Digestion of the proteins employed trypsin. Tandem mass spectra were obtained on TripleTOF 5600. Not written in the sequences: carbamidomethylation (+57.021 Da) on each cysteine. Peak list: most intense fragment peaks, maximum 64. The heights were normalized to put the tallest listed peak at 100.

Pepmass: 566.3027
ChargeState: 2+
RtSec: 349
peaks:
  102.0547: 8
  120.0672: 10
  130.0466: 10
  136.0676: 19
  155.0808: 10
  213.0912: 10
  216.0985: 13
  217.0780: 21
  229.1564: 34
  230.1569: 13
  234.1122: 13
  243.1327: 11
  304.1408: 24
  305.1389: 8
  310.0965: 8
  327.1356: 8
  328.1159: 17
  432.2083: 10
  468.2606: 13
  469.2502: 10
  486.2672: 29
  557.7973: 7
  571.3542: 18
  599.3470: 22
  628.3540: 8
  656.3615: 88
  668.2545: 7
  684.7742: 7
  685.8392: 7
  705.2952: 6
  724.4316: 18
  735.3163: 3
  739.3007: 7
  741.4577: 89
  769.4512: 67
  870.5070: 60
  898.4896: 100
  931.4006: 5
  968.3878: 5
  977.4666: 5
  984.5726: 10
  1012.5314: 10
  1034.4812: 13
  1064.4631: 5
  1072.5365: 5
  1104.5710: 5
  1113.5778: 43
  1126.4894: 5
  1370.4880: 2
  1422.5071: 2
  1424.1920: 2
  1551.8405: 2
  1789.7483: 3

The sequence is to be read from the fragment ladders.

The uncharged mass of the precursor at m/z 566.3027 (2+) is 1130.591 Da.

b series from the N-terminal end, starting value H+ (1.007):
b ion 486.2672: +485.2599 = residues left unassigned
b ion 599.3470: +113.0798 = L/I
b ion 656.3615: +57.0145 = G
b ion 769.4512: +113.0897 = L/I
b ion 898.4896: +129.0384 = E
b ion 1012.5314: +114.0418 = N
Between the last b ion and the whole peptide (MH+ - H2O): 101.06 = T

That gives {485.2599}LGLENT; these steps do not settle the rest. L stands for leucine or isoleucine, which have the same mass.

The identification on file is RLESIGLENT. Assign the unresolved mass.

The gap of 485.2599 is RLES, calculated 485.260.
Total: 1130.593 Da calculated, 1130.591 Da from the precursor.

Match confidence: 0.99
Fragment ions:
898.4896: b(8)
741.4577: a(7)
656.3615: b(6)
769.4512: b(7)
486.2672: b(4)
599.3470: b(5)
217.0780: y(2)-NH3
571.3542: a(5)
468.2606: b(4)-H2O
216.0985: y(2)-H2O
234.1122: y(2)
243.1327: internal-LE
120.0672: y(1)
1012.5314: b(9)
102.0547: y(1)-H2O
557.7973: precursor-NH3++